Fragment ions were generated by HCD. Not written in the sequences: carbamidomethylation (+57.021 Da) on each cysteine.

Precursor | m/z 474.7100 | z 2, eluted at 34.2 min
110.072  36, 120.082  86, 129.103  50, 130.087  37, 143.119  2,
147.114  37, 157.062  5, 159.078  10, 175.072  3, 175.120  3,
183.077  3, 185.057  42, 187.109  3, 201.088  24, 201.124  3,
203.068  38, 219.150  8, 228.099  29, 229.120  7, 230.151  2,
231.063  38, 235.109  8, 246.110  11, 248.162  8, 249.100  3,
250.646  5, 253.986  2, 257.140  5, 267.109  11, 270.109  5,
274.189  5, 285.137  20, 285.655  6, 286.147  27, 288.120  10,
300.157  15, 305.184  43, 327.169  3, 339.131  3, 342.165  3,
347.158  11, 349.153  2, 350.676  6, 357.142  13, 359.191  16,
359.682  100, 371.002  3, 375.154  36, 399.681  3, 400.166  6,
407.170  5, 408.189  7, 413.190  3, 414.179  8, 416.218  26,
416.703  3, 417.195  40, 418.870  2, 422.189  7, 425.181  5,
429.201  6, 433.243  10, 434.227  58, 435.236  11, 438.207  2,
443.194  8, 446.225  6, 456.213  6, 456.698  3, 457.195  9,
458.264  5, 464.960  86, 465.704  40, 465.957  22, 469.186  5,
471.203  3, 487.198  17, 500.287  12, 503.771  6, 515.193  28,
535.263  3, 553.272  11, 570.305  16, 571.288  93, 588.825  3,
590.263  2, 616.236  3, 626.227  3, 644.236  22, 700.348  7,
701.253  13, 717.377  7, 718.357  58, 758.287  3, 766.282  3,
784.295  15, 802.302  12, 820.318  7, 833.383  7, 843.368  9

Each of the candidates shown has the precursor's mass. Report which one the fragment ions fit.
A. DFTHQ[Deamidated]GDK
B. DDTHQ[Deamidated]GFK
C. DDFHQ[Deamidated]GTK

Answer: C

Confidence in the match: 0.99
Peak assignments: 110.072 is H immonium, 120.082 is F immonium, 129.103 is y1-H2O, 130.087 is y1-NH3, 147.114 is y1, 159.078 is internal GT, 203.068 is a2, 230.151 is y2-H2O, 231.063 is b2, 248.162 is y2, 257.140 is internal FH-CO, 267.109 is internal HQ[Deamidated], 270.109 is internal Q[Deamidated]GT-H2O, 285.137 is internal FH, 286.147 is y5²⁺, 288.120 is internal Q[Deamidated]GT, 305.184 is y3, 350.676 is y6-H2O²⁺, 359.682 is y6²⁺, 400.166 is internal DFH, 408.189 is y7-H2O²⁺, 414.179 is internal FHQ[Deamidated], 416.218 is y4-H2O, 417.195 is y7²⁺, 425.181 is internal HQ[Deamidated]GT, 434.227 is y4, 465.704 is p-H2O²⁺, 471.203 is internal FHQ[Deamidated]G, 487.198 is a4, 515.193 is b4, 553.272 is y5-H2O, 571.288 is y5, 616.236 is a5, 626.227 is b5-H2O, 644.236 is b5, 700.348 is y6-H2O, 701.253 is b6, 718.357 is y6, 784.295 is b7-H2O, 802.302 is b7, 833.383 is y7